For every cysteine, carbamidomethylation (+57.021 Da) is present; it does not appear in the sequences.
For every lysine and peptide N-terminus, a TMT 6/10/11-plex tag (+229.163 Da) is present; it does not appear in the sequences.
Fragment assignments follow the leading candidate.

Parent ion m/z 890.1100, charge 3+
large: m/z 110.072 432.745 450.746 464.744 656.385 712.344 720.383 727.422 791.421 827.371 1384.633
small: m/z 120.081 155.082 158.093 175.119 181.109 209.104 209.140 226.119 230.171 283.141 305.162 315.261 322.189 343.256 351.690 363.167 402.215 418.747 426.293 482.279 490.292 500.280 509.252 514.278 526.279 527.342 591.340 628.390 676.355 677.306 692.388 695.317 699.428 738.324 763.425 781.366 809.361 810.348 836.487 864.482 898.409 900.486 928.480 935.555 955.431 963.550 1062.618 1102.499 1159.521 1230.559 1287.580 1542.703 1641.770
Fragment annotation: y1 +R (175.119); y2 +F (322.189); y4 +GF (526.279); y6 +GE (712.344); y7 +N(+0.98) (827.371); y8 +A (898.409); y9 +G (955.431); y10 +F (1102.499); y11 +G (1159.521); y12 +A (1230.559); y13 +G (1287.580); y14 +P (1384.633); y16 +GT (1542.703); y17 +V (1641.770); b1 +L (343.256); b2 +M(+15.99) (490.292); b3 +T (591.340); b4 +E (720.383); b5 +A (791.421); b6 +H (928.480); b6 2+ (464.744); b7 2+ +V (514.278); y1-NH3 (158.093); y2-NH3 (305.162); y4-NH3 (509.252); y6-NH3 (695.317); y7-H2O (809.361); y7-NH3 (810.348); b2-CH4SO (426.293); b3-CH4SO (527.342); b4-CH4SO (656.385); b5-CH4SO (727.422); b6-CH4SO (864.482); b7-CH4SO (963.550); b8-CH4SO (1062.618); a1 (315.261); a4 (692.388); a5 (763.425); a6 (900.486); int. PG (155.082); int. AH-CO (181.109); int. AH (209.104); int. PGA (226.119); int. PGAG (283.141); H immonium (110.072); F immonium (120.081); intact tag (230.171)
Proposed peptide: LM(+15.99)TEAHVVGTPGAGFGAN(+0.98)GEGFFR, 99%
Molecular formula: C116[13C]4H179N30[15N]O36S; Calculated mass: 2667.2954 Da; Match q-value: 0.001

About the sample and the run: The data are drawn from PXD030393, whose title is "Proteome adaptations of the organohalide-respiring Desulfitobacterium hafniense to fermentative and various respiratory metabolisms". The sample analysed here came from Desulfitobacterium hafniense DCB-2. Sample conditions: strain: DCB-2; material: cells; extract: OFF-Gel peptide fraction; fraction: 02. Protein cleavage by trypsin. Note that the data were acquired on Orbitrap Fusion Lumos with HCD fragmentation.